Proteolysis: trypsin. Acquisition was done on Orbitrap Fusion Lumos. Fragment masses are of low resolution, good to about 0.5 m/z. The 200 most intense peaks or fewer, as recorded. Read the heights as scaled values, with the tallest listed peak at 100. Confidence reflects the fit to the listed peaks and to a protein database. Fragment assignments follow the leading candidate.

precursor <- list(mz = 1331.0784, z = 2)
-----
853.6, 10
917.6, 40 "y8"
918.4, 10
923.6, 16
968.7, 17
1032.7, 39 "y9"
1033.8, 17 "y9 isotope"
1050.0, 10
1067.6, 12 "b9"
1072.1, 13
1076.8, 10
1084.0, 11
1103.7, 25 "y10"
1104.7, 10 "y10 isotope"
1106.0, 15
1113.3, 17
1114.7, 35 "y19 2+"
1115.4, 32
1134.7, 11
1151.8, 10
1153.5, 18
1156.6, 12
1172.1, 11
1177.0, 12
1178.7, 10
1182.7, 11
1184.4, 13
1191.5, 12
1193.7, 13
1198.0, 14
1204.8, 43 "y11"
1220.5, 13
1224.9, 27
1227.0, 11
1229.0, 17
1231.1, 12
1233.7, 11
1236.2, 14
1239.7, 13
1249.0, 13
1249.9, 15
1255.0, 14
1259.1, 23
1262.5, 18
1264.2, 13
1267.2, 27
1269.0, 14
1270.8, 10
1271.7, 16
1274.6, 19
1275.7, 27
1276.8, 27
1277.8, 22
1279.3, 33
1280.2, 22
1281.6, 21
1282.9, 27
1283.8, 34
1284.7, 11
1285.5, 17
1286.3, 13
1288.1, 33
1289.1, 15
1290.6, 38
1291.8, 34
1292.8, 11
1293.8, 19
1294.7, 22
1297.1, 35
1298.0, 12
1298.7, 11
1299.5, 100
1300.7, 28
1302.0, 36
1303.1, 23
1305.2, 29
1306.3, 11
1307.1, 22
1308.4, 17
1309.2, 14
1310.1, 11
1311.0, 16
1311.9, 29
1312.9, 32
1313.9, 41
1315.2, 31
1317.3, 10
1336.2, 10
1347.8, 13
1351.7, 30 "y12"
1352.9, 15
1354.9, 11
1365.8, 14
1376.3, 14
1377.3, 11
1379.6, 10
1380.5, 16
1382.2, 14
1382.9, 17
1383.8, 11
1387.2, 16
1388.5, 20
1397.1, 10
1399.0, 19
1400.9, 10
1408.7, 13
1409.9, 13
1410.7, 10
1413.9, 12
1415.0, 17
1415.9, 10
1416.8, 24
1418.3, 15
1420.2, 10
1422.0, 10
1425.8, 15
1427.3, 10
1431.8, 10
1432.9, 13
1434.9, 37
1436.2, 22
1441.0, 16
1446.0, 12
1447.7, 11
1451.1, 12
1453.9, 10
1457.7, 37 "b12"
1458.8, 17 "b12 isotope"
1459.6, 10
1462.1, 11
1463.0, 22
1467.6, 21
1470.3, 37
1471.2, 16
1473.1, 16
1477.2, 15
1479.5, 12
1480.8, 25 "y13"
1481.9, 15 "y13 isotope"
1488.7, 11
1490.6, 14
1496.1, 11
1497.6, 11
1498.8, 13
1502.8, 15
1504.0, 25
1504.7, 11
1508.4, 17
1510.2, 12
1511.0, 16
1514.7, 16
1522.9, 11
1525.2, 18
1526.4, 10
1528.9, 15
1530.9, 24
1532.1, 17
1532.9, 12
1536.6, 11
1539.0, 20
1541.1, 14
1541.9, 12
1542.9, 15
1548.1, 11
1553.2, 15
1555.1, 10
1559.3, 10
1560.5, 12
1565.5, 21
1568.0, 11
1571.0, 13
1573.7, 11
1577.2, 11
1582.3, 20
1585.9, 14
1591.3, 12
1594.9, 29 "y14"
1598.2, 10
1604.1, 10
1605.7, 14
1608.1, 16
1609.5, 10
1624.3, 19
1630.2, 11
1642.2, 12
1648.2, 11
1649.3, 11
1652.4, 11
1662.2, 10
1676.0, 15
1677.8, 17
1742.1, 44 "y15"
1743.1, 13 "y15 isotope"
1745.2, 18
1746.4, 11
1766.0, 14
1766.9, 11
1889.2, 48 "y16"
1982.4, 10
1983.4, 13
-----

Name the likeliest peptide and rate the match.
GM[Oxidation]QTPLEFFNEFTADTGNTSYM[Oxidation]K (98%)

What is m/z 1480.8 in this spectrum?
Identity of m/z 1480.8: y13 - the last 13 residues (EFTADTGNTSYMK), charge 1+.

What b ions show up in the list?
b9 and b12.